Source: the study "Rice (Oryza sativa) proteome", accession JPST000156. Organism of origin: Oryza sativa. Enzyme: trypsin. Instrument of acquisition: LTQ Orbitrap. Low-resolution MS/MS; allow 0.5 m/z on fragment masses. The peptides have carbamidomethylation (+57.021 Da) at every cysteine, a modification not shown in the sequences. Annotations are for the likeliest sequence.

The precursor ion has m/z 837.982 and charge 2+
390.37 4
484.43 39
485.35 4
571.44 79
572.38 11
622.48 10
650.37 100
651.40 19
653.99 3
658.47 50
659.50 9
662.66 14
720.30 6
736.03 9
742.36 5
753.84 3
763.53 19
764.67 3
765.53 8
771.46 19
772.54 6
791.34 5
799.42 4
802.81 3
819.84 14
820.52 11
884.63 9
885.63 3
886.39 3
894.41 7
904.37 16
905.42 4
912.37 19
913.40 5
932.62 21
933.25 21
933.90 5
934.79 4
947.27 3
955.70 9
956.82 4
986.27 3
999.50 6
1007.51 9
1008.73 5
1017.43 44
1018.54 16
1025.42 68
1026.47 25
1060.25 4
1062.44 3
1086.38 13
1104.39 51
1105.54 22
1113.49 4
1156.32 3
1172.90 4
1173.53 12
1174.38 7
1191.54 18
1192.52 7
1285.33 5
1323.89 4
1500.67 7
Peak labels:
y4	484.43
y5	571.44
y6	658.47
y7	771.46
y8	884.63
y9	955.70
y11	1113.49
y13	1323.89
y13++	662.66
y14++	736.03
b7	720.30
b8	791.34
b9	904.37
b10	1017.43
b11	1104.39
b12	1191.54
b15	1500.67
b9-H2O	886.39
b10-H2O	999.50
b11-H2O	1086.38
b12-H2O	1173.53
y4 iso1	485.35
y5 iso1	572.38
y6 iso1	659.50
y7 iso1	772.54
y8 iso1	885.63
b9 iso1	905.42
y9 iso1	956.82
b10 iso1	1018.54
b11 iso1	1105.54
b12-H2O iso1	1174.38
b12 iso1	1192.52
Match: GFFPLSAALLSSPVLR
Match confidence: 99%
Molecular formula: C80H127N19O20; Monoisotopic mass: 1673.9505 Da; Share of listed intensity explained: 55%; Bonds covered: 10 of 15; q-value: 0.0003; Measured neutral mass: 1673.949 Da